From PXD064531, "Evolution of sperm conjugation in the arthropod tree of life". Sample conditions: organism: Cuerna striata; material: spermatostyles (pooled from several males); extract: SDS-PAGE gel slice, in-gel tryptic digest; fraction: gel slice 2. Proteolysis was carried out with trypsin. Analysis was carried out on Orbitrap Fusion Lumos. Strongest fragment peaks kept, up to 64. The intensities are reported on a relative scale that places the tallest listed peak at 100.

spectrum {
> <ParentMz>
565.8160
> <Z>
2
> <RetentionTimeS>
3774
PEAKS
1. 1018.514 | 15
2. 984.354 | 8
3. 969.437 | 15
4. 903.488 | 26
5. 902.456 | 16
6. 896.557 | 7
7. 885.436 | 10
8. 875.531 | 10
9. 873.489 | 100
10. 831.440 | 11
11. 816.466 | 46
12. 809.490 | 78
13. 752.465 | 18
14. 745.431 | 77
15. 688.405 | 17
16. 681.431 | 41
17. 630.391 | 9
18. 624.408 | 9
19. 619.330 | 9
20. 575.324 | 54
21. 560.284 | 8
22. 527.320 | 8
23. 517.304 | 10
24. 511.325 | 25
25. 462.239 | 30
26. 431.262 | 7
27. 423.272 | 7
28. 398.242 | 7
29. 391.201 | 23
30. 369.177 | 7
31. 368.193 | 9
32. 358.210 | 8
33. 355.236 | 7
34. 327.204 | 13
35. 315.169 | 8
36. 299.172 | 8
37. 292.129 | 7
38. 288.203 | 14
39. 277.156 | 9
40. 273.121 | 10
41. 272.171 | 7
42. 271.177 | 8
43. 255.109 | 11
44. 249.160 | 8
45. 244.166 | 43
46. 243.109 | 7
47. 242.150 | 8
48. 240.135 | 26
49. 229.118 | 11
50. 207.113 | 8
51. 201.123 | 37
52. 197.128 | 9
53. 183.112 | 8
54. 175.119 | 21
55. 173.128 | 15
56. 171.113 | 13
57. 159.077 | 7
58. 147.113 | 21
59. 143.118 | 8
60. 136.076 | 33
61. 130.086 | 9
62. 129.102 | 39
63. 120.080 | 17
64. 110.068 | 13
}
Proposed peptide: GSIGAGILAM(ox)PK
Match probability: 0.99
Calculated monoisotopic mass: 1129.6165 Da; Precursor error: +0.8 ppm; Intensity explained: 60%
Fragment assignments: 147.113 y1, 244.166 y2, 391.201 y3, 462.239 y4, 575.324 y5, 688.405 y6, 745.431 y7, 816.466 y8, 873.489 y9, 315.169 b4, 129.102 y1-H2O, 130.086 y1-NH3, 327.204 y3-CH4SO, 398.242 y4-CH4SO, 511.325 y5-CH4SO, 624.408 y6-CH4SO, 681.431 y7-CH4SO, 752.465 y8-CH4SO, 809.490 y9-CH4SO, 240.135 b3-H2O, 368.193 b5-H2O, 242.150 internal IGA, 299.172 internal IGAG, 355.236 internal AGIL